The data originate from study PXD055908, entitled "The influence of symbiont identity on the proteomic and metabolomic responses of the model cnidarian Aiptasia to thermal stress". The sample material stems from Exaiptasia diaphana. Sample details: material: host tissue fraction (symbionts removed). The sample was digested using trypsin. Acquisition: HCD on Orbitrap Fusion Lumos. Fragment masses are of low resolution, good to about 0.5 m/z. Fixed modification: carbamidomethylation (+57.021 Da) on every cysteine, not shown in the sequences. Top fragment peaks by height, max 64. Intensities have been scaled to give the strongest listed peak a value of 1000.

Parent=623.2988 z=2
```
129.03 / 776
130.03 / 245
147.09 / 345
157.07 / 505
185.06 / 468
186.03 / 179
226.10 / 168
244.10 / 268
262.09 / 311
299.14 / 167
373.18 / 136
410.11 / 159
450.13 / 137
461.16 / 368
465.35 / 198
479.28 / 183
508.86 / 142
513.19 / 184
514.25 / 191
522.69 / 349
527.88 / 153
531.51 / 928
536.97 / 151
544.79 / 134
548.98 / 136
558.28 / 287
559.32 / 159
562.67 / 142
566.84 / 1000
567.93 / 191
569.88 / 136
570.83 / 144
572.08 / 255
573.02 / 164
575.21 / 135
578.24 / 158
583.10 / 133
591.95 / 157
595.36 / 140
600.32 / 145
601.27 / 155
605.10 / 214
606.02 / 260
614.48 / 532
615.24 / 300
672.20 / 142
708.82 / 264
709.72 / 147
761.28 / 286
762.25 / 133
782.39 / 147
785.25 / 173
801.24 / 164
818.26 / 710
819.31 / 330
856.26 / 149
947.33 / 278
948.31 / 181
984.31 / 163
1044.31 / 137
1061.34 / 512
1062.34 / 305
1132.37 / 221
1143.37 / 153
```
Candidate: LANEGHYAQDK [0.99]
Formula: C53H80N16O19
Backbone bonds with an ion: 9 of 10
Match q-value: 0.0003
Order taken from the database: H6-Y7
Peak assignments:
147.09  y1
262.09  y2
461.16  y4
761.28  y6
818.26  y7
947.33  y8
1061.34  y9
531.51  y9 2+
1132.37  y10
566.84  y10 2+
185.06  b2
299.14  b3
785.25  b7
856.26  b8
984.31  b9
129.03  y1-H2O
244.10  y2-H2O
801.24  y7-NH3
410.11  b4-H2O
605.10  b6-NH3
157.07  a2
614.48  p-H2O 2+
762.25  y6 M+1
819.31  y7 M+1
948.31  y8 M+1
1062.34  y9 M+1